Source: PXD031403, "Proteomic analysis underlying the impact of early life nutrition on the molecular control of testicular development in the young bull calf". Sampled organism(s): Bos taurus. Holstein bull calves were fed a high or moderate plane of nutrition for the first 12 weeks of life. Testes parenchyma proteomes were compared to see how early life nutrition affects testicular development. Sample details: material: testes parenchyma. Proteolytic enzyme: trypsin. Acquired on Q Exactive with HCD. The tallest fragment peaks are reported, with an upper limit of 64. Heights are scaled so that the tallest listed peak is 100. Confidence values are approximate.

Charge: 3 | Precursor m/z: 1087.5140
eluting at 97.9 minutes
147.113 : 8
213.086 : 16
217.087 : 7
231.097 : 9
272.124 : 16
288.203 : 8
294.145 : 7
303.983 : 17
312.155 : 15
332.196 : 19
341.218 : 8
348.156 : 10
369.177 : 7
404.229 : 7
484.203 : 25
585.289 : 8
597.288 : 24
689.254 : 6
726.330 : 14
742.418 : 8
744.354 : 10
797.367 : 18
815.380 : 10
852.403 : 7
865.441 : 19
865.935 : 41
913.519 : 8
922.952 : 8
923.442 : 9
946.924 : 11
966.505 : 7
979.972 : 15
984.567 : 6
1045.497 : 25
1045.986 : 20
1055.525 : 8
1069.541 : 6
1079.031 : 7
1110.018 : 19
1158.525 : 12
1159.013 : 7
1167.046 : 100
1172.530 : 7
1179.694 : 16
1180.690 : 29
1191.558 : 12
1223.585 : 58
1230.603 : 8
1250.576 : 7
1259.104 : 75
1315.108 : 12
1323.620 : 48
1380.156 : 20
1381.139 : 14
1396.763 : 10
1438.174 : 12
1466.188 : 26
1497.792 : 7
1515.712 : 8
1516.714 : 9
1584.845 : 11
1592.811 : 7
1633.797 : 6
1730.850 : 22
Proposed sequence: ETVGDLEAINEMNDELQENARETELELR
Confidence in the match: 0.90
PTMs: none | Backbone bonds with an ion: 13 of 27 | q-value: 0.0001 | From protein: Dynactin subunit 1 (DCTN1, A0A3Q1LJA4) | Organism: Bos taurus | Measured neutral mass: 3259.520 Da | Order not fixed by the main ion series: E1-T2, G4-D5, E15-E26, L27-R28
Annotation:
213.086	b(2)-H2O
231.097	b(2)
272.124	VGD internal
288.203	y(2)
312.155	b(3)-H2O
369.177	b(4)-H2O
484.203	b(5)-H2O
597.288	b(6)-H2O
726.330	b(7)-H2O
742.418	y(6)-H2O
744.354	b(7)
797.367	b(8)-H2O
815.380	b(8)
865.441	y(14)++
922.952	y(15)++
979.972	y(16)++
1045.497	y(17)++
1110.018	y(18)++
1158.525	y(19)-NH3++
1167.046	y(19)++
1223.585	y(20)++
1250.576	y(21)-NH3++
1259.104	y(21)++
1315.108	y(22)-NH3++
1323.620	y(22)++
1380.156	y(23)++
1466.188	y(25)++
1515.712	y(26)++